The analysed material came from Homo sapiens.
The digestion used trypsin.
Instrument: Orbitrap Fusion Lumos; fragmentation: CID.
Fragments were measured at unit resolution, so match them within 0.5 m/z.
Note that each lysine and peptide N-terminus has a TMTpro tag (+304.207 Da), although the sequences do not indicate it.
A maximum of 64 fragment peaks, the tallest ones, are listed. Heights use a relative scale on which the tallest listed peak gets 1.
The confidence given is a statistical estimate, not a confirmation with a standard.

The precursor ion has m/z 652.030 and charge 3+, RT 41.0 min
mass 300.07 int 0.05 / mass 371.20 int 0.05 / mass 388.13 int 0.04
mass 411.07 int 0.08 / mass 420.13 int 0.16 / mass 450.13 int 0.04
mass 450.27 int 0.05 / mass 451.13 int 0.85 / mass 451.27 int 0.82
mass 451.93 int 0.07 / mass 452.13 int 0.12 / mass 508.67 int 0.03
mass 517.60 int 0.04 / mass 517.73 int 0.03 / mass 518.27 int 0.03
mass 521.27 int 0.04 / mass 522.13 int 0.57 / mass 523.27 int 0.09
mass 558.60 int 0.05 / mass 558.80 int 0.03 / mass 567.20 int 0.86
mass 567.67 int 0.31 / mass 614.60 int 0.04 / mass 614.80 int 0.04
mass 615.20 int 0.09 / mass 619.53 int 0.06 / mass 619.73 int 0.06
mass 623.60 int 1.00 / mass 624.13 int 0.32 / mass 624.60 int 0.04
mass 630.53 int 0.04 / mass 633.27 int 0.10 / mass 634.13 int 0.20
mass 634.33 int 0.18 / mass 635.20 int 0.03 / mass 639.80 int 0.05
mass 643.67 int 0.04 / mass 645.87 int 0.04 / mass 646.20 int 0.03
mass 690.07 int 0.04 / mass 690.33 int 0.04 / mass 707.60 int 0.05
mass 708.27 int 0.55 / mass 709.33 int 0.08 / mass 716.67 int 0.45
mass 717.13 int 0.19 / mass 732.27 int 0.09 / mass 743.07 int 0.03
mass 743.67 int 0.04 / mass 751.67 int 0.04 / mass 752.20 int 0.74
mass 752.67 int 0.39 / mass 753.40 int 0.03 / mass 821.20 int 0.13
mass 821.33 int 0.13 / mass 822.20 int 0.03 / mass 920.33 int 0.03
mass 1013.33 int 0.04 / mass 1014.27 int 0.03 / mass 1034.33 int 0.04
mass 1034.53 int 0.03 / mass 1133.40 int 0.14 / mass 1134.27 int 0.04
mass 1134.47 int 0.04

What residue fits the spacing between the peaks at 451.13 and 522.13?
gap=71.00; residue=alanine (A); residue mass=71.04

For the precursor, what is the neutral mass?
Using (m/z − 1.00728) × 3, the mass is 1953.068 Da.

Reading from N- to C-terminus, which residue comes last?
That is lysine (K).

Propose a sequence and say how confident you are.
DPSQSTNVLGEAK (0.99)

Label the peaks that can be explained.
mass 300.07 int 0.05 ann none / mass 371.20 int 0.05 ann none / mass 388.13 int 0.04 ann none
mass 411.07 int 0.08 ann y5(2+) / mass 420.13 int 0.16 ann b1 / mass 450.13 int 0.04 ann none
mass 450.27 int 0.05 ann none / mass 451.13 int 0.85 ann y1 / mass 451.27 int 0.82 ann none
mass 451.93 int 0.07 ann none / mass 452.13 int 0.12 ann none / mass 508.67 int 0.03 ann none
mass 517.60 int 0.04 ann none / mass 517.73 int 0.03 ann none / mass 518.27 int 0.03 ann none
mass 521.27 int 0.04 ann none / mass 522.13 int 0.57 ann y2 / mass 523.27 int 0.09 ann y2 13C
mass 558.60 int 0.05 ann none / mass 558.80 int 0.03 ann none / mass 567.20 int 0.86 ann b8(2+)
mass 567.67 int 0.31 ann none / mass 614.60 int 0.04 ann none / mass 614.80 int 0.04 ann none
mass 615.20 int 0.09 ann b9-18(2+) or b9-17(2+) / mass 619.53 int 0.06 ann none / mass 619.73 int 0.06 ann none
mass 623.60 int 1.00 ann b9(2+) / mass 624.13 int 0.32 ann none / mass 624.60 int 0.04 ann none
mass 630.53 int 0.04 ann none / mass 633.27 int 0.10 ann y3-18 / mass 634.13 int 0.20 ann y3-17
mass 634.33 int 0.18 ann none / mass 635.20 int 0.03 ann none / mass 639.80 int 0.05 ann none
mass 643.67 int 0.04 ann none / mass 645.87 int 0.04 ann none / mass 646.20 int 0.03 ann none
mass 690.07 int 0.04 ann none / mass 690.33 int 0.04 ann y4-18 / mass 707.60 int 0.05 ann none
mass 708.27 int 0.55 ann y4 / mass 709.33 int 0.08 ann y4 13C / mass 716.67 int 0.45 ann b11(2+)
mass 717.13 int 0.19 ann none / mass 732.27 int 0.09 ann b4 / mass 743.07 int 0.03 ann none
mass 743.67 int 0.04 ann none / mass 751.67 int 0.04 ann none / mass 752.20 int 0.74 ann b12(2+)
mass 752.67 int 0.39 ann none / mass 753.40 int 0.03 ann none / mass 821.20 int 0.13 ann none
mass 821.33 int 0.13 ann y5 / mass 822.20 int 0.03 ann y5 13C / mass 920.33 int 0.03 ann none
mass 1013.33 int 0.04 ann none / mass 1014.27 int 0.03 ann none / mass 1034.33 int 0.04 ann b7
mass 1034.53 int 0.03 ann y7 / mass 1133.40 int 0.14 ann b8 / mass 1134.27 int 0.04 ann b8 13C
mass 1134.47 int 0.04 ann none